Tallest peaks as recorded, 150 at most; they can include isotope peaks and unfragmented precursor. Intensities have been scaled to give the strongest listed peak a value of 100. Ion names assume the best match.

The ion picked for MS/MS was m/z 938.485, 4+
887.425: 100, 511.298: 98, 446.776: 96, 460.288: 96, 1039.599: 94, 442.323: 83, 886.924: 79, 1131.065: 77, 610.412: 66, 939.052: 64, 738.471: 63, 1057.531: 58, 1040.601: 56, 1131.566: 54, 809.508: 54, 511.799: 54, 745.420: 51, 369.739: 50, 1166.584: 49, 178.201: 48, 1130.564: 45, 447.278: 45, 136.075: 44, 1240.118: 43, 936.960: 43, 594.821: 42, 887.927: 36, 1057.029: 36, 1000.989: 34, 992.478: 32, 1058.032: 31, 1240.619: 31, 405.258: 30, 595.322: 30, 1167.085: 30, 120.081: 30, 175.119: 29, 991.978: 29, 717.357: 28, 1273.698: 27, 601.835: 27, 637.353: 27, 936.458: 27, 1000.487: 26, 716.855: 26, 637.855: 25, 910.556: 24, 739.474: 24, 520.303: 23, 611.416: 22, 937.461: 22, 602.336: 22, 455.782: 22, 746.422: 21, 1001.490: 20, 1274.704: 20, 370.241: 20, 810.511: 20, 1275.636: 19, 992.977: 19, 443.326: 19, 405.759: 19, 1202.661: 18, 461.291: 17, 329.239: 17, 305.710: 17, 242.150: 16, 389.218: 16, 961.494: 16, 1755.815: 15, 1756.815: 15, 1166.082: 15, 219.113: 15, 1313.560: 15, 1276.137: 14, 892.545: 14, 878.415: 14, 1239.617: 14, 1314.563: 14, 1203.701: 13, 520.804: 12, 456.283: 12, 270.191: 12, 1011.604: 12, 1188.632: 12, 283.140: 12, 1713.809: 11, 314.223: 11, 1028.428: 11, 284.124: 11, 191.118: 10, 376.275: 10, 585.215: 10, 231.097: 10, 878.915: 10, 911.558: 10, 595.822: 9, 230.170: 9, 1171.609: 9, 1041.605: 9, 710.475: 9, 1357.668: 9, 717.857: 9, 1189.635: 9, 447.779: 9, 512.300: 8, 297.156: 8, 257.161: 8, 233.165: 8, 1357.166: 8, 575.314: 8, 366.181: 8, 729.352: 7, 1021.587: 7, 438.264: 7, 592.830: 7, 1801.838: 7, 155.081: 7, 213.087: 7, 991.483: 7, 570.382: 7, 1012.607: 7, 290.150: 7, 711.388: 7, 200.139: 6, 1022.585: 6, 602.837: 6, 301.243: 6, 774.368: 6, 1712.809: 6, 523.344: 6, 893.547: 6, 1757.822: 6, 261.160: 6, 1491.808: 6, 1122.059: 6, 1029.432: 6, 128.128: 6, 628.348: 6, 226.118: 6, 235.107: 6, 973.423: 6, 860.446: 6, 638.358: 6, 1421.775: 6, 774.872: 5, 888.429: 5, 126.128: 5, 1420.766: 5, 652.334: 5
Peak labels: 120.08 (imm(F)), 126.13 (reporter), 128.13 (reporter), 136.08 (imm(Y)), 175.12 (y1), 191.12 (internal-AF-CO), 213.09 (internal-TE-H2O), 219.11 (internal-AF), 226.12 (internal-PQ), 230.17 (whole tag), 231.10 (internal-TE), 233.17 (internal-FI-CO), 235.11 (internal-YA), 242.15 (internal-IQ), 257.16 (y2-NH3), 261.16 (internal-FI), 290.15 (internal-AFA), 297.16 (internal-PAQ), 301.24 (a1), 329.24 (b1), 366.18 (internal-FAF), 389.22 (internal-FIQ), 442.32 (b2), 443.33 (b2 isotope), 460.29 (y4), 461.29 (y4 isotope), 575.31 (y5), 585.22 (internal-PQDED), 594.82 (y11++), 595.32 (y11++ isotope), 595.82 (y11++ 2nd isotope), 610.41 (b4), 611.42 (b4 isotope), 652.33 (y12++), 710.48 (a5), 716.86 (y13++), 717.36 (y13++ isotope), 717.86 (y13++ 2nd isotope), 738.47 (b5), 739.47 (b5 isotope), 745.42 (y7), 746.42 (y7 isotope), 774.37 (y14++), 774.87 (y14++ isotope), 809.51 (b6), 810.51 (b6 isotope), 860.45 (y8), 878.42 (y16-NH3++), 878.92 (y16-NH3++ isotope), 886.92 (y16++), 887.43 (y16++ isotope), 887.93 (y16++ 2nd isotope), 888.43 (y16++ 3rd isotope), 892.55 (b7-H2O), 893.55 (b7-H2O isotope), 910.56 (b7), 911.56 (b7 isotope), 936.46 (y17++), 936.96 (y17++ isotope), 937.46 (y17++ 2nd isotope), 961.49 (y9), 991.48 (y18-H2O++), 991.98 (y18-NH3++), 992.48 (y18-NH3++ isotope), 992.98 (y18-NH3++ 2nd isotope), 1000.49 (y18++), 1000.99 (y18++ isotope), 1001.49 (y18++ 2nd isotope), 1011.60 (a8), 1012.61 (a8 isotope), 1021.59 (b8-H2O), 1022.59 (b8-H2O isotope), 1039.60 (b8), 1040.60 (b8 isotope), 1041.61 (b8 2nd isotope), 1057.03 (y19++), 1057.53 (y19++ isotope), 1058.03 (y19++ 2nd isotope), 1122.06 (y20-NH3++), 1130.56 (y20++), 1131.07 (y20++ isotope), 1131.57 (y20++ 2nd isotope), 1166.08 (y21++), 1171.61 (y11-NH3), 1188.63 (y11), 1189.64 (y11 isotope), 1202.66 (b9), 1239.62 (y22++), 1273.70 (b10), 1274.70 (b10 isotope), 1420.77 (b11), 1421.78 (b11 isotope), 1491.81 (b12), 1755.82 (y16-NH3), 1756.82 (y16-NH3 isotope), 1757.82 (y16-NH3 2nd isotope)
Top candidate: [TMT6plex]-VLPAQATEYAFAFIQVPQDEDARTDAVDSVVR (secure)
Modifications: a TMT 6/10/11-plex tag on the N-terminus
Backbone bonds with an ion: 25 of 31
Taxon: Mus musculus
Order taken from the database: P3-A4, P17-Q18, A22-R23, A26-V27, S29-V31

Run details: Species: Mus musculus. Sample conditions: run type: fraction series; material: liver; genotype: Hlcs floxed; time: 24 h fasted; tmt mix: eGFP-injected control and iCre-injected Hlcs liver knockout; fraction: 9. Proteins were proteolysed with trypsin. Mass spectrometer: Orbitrap Fusion Lumos. Fragmentation method: HCD.